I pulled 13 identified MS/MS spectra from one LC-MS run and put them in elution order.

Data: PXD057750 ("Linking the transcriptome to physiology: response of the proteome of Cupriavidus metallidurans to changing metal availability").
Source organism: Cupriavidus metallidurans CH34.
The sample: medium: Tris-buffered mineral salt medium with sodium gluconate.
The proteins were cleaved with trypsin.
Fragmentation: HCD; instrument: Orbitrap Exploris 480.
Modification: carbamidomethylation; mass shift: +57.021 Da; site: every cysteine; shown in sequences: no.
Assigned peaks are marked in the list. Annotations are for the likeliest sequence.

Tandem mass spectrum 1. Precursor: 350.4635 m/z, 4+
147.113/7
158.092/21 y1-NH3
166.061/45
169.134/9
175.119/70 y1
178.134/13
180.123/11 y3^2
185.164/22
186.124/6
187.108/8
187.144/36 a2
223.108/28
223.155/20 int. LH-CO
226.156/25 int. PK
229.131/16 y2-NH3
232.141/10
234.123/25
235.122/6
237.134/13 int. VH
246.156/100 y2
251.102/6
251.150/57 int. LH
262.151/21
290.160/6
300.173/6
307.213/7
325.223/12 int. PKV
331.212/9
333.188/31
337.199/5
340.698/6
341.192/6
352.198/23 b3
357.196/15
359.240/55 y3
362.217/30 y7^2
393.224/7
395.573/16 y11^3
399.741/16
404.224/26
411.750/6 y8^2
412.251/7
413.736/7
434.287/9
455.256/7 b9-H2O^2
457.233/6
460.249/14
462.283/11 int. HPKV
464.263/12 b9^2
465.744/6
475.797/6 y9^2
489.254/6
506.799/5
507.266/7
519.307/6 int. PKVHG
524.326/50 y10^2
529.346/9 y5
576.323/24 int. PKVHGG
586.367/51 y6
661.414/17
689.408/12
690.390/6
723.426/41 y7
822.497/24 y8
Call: TLHPKVHGGILAR (99%)
Molecular formula: C63H107N21O15; Mass error: -0.5 ppm; Bond coverage: 11 of 12; Measured neutral mass: 1397.825 Da; Order not shown by the fragments: T1-L2

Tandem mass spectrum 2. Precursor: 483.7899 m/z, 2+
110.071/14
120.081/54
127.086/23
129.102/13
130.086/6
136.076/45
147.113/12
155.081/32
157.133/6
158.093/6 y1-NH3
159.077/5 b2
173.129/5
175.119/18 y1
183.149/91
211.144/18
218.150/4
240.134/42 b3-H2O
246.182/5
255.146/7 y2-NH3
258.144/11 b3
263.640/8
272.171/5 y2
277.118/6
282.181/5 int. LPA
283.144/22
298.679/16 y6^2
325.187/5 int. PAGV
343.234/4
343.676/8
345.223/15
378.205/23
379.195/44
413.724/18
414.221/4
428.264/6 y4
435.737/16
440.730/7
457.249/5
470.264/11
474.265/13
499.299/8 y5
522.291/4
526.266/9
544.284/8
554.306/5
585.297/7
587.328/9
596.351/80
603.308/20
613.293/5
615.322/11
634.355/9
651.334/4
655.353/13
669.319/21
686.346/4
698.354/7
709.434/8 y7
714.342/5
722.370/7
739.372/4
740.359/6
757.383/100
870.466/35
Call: ASVLPAGVPR (99%)
Molecular formula: C43H75N13O12; Mass error: -0.6 ppm; Bond coverage: 7 of 9; Measured neutral mass: 965.565 Da; Order not shown by the fragments: A1-S2, G7-V8
Looks chimeric with: RATQSAIAEFEVK/3 at m/z 483.93, with 147.113 -> y1; 246.182 -> y2; 457.249 -> b4; 522.291 -> y4; 544.284 -> b5; 615.322 -> b6; 651.334 -> y5; 722.370 -> y6

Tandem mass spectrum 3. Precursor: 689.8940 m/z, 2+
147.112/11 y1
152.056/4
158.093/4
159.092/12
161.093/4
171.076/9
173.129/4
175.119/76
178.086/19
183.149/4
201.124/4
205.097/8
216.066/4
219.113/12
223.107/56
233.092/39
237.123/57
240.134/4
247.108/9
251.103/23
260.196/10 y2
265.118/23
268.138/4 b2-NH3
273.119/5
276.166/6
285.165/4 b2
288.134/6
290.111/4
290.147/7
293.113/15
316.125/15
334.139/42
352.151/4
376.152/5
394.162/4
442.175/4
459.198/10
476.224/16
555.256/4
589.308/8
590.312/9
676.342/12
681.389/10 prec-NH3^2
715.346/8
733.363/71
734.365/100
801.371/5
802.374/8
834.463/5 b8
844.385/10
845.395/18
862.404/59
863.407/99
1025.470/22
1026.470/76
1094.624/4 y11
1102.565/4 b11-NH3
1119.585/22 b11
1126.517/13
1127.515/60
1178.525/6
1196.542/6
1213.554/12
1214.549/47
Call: QRPGPLNALGDIK (90%)
Molecular formula: C60H103N19O18; Mass error: +0.4 ppm; Bond coverage: 4 of 12; Measured neutral mass: 1377.773 Da; Order not shown by the fragments: Q1-R2, P3-A8, L9-D11
Looks chimeric with: YSTYEGSLWDR/2 at m/z 688.81, with 175.119 -> y1; 251.103 -> b2; 290.147 -> y2; 352.151 -> b3; 476.224 -> y3; 589.308 -> y4; 676.342 -> y5; 733.363 -> y6; 862.404 -> y7; 1025.470 -> y8; 1126.517 -> y9

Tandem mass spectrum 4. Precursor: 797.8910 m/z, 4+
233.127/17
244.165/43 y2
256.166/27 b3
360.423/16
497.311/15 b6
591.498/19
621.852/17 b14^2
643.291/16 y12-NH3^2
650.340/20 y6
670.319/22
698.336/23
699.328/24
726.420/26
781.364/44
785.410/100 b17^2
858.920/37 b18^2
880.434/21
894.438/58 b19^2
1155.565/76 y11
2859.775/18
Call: ALAAGLKPGPHTAGPDDM(ox)AVM(ox)PYTSGTTGFPK (90%)
Molecular formula: C140H218N36O45S2; Mass error: +1.0 ppm; Bond coverage: 9 of 31; Measured neutral mass: 3187.535 Da; Order not shown by the fragments: A1-A3, A4-L6, K7-G14, P15-D17, V20-M21, P22-G26, T27-F30, P31-K32

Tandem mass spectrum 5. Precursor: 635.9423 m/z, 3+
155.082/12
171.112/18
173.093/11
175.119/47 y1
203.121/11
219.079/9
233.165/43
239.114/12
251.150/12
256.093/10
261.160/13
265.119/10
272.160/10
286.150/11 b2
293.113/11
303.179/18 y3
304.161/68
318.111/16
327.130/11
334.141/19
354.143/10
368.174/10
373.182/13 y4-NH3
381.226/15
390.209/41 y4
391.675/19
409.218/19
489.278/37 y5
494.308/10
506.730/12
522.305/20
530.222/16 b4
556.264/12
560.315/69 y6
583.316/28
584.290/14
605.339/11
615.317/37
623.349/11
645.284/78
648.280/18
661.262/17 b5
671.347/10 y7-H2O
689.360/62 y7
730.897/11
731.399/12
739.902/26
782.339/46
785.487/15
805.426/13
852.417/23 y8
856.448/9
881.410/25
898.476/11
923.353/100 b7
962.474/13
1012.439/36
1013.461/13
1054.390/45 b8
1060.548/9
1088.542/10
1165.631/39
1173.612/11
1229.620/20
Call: EREDMFDMYEAVSGAR (99%)
Molecular formula: C79H120N22O29S2; Mass error: +0.9 ppm; Bond coverage: 11 of 15; Measured neutral mass: 1904.805 Da; Order not shown by the fragments: E1-R2, E3-D4, F6-D7, G14-A15
Looks chimeric with: GLTHLTVATTRPETMLGDTAVMVHPEDER/5 at m/z 636.32, with 171.112 -> b2; 272.160 -> b3; 304.161 -> y2; 409.218 -> b4; 522.305 -> b5; 623.349 -> b6; 645.284 -> y5; 782.339 -> y6; 881.410 -> y7

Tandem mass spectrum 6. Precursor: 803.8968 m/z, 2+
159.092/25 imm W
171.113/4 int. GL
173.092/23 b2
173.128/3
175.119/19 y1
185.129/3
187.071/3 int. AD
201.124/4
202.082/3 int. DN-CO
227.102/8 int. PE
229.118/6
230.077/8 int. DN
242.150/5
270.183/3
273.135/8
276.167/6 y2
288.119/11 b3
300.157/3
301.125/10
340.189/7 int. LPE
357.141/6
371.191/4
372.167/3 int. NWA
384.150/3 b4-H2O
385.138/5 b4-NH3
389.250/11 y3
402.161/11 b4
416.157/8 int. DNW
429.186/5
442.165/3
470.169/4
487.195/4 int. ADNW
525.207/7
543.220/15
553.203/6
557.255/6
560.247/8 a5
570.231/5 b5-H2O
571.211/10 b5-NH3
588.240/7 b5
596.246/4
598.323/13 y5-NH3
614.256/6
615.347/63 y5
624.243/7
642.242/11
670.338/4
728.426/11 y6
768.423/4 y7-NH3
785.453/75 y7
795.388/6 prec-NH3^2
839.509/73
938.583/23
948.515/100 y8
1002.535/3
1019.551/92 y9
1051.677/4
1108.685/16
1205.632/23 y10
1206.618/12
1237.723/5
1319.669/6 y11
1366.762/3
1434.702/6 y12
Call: TADNWAYGLPELTR (99%)
Molecular formula: C72H107N19O23; Mass error: +0.2 ppm; Bond coverage: 11 of 13; Measured neutral mass: 1605.779 Da; Order not shown by the fragments: T1-A2, P10-E11

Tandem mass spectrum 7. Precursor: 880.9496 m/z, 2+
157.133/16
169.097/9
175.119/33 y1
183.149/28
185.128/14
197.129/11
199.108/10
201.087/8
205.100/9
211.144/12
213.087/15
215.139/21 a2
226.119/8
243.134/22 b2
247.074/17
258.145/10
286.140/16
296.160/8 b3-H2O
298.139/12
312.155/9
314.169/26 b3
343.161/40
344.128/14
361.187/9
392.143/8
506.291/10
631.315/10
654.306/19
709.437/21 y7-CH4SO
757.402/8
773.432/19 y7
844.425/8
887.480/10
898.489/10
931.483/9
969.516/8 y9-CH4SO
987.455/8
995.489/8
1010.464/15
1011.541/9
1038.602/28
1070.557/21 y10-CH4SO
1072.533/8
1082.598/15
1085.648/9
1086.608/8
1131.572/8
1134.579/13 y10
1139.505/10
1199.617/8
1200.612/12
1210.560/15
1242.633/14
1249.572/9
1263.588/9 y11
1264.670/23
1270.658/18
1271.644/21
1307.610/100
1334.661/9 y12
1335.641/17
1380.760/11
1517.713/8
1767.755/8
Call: EIAIAETEMPGLM(ox)AIR (90%)
Molecular formula: C75H129N19O25S2; Mass error: -0.1 ppm; Bond coverage: 7 of 15; Measured neutral mass: 1759.885 Da; Order not shown by the fragments: E1-I2, T7-M9, P10-I15

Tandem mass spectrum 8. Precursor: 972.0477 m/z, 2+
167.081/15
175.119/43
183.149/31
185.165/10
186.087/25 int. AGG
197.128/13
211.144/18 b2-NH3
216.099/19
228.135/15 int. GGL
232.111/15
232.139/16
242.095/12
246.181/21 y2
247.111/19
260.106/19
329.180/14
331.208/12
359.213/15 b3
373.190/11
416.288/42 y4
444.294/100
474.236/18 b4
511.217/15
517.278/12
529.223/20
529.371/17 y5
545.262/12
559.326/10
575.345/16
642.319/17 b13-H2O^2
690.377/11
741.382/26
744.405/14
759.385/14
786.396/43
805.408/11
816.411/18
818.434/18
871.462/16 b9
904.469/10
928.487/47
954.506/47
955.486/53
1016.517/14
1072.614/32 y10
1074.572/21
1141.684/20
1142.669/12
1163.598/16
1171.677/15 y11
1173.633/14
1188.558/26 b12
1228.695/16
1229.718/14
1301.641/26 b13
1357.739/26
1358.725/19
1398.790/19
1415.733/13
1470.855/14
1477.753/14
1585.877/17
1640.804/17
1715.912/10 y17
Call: KVMDAGGLVSDDIIIGLVK (99%)
Molecular formula: C86H151N21O27S; Mass error: -0.0 ppm; Bond coverage: 10 of 18; Measured neutral mass: 1942.081 Da; Order not shown by the fragments: K1-V2, A5-L8, S10-D12, G16-L17, V18-K19

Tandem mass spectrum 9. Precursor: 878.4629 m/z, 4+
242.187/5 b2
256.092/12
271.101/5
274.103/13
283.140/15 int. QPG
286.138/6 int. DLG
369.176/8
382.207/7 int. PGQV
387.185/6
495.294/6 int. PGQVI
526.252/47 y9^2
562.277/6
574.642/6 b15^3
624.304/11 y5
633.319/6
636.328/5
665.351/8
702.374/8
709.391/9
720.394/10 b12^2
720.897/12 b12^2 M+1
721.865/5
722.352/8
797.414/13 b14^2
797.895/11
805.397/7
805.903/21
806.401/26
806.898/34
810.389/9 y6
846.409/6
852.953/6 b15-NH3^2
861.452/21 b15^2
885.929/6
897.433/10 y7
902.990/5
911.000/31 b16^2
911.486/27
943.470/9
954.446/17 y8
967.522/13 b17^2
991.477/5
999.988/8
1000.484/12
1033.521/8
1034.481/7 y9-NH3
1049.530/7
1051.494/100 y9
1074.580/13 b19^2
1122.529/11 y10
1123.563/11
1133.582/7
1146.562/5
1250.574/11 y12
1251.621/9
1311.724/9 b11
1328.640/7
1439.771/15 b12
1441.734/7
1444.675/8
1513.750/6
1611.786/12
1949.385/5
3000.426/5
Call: LKEIDDQDKLIQPGQVIVDLGAAPGSWSQYAR (90%)
Molecular formula: C156H248N42O50; Mass error: +2.0 ppm; Bond coverage: 15 of 31; Measured neutral mass: 3509.822 Da; Order not shown by the fragments: L1-K2, E3-I11, P13-G14, V18-D19, G21-A22, S28-R32

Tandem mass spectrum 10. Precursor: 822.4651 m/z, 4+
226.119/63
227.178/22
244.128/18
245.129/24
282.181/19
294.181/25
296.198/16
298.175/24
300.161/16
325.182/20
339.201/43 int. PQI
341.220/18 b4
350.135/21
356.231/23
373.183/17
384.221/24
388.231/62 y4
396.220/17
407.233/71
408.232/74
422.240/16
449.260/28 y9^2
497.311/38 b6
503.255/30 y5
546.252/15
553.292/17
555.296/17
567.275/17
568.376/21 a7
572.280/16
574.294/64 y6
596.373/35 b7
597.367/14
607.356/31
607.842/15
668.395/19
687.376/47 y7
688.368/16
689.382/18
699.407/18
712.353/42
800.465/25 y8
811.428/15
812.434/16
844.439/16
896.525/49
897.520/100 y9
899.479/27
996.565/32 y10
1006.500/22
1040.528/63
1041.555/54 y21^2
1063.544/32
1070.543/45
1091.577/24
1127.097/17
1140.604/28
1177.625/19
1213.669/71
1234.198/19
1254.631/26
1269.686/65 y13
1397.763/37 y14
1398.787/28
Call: IVAGVGVPQITAVSNVAEALKGTDVPLIADGGVR (90%)
Molecular formula: C145H248N40O46; Mass error: +0.5 ppm; Bond coverage: 13 of 33; Measured neutral mass: 3285.831 Da; Order not shown by the fragments: I1-G4, V5-G6, P8-V13, S14-L20, G22-D24, G31-R34

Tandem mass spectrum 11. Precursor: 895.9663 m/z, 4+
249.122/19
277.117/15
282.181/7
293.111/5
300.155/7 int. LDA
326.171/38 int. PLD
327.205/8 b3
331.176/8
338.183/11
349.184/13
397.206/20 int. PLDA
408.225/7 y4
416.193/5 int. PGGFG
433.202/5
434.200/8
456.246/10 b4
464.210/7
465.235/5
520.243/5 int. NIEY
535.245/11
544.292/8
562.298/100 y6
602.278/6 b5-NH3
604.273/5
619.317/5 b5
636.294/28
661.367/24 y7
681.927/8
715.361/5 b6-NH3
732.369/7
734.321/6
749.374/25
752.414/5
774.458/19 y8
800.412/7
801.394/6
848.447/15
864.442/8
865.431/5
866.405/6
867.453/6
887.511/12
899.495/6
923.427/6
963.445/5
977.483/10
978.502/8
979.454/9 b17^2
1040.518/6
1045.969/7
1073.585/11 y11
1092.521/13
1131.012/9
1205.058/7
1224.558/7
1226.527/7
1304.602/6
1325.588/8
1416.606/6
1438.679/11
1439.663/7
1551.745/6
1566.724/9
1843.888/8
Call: VNIEYIDSEELESGHLEVLQPLDAILVPGGFGK (90%)
Molecular formula: C162H254N38O53; Mass error: +0.3 ppm; Bond coverage: 9 of 32; Measured neutral mass: 3579.836 Da; Order not shown by the fragments: V1-I3, I6-E17, V18-L22, D23-I25, P28-G29, G30-K33

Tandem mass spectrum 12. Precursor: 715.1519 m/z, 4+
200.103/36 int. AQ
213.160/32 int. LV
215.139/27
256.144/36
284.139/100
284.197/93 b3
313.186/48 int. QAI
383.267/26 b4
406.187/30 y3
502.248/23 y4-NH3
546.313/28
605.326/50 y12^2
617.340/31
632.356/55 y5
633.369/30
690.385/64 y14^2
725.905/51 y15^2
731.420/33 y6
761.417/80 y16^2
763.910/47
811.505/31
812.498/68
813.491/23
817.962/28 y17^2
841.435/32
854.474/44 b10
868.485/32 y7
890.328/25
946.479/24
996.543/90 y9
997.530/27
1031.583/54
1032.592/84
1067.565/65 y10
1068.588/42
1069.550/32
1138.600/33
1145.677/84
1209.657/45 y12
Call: VALVTGGAQGLGQAIAAGLAAAGAHVLICAR (99%)
Molecular formula: C124H213N39O36S; Mass error: +1.0 ppm; Bond coverage: 14 of 30; Measured neutral mass: 2856.578 Da; Order not shown by the fragments: V1-L3, T5-G10, L11-A14, G18-L19, G23-A24, C29-R31

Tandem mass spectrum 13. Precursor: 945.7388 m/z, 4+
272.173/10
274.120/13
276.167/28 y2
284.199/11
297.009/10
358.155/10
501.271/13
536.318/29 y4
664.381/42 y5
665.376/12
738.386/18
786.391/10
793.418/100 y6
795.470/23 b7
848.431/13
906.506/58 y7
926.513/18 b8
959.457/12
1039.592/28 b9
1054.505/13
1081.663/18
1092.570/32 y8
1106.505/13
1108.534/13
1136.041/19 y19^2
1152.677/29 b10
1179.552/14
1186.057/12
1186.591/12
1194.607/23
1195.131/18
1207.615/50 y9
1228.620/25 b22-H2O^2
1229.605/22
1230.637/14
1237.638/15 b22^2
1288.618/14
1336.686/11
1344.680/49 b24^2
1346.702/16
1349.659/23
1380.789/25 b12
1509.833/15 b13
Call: LLLSRPDMLLLDEPTNHLDAESVDWLEQFLTR (90%)
Molecular formula: C169H267N43O53S; Mass error: +0.6 ppm; Bond coverage: 14 of 31; Measured neutral mass: 3778.926 Da; Order not shown by the fragments: L1-D7, L11-D12, P14-S22, F29-L30, T31-R32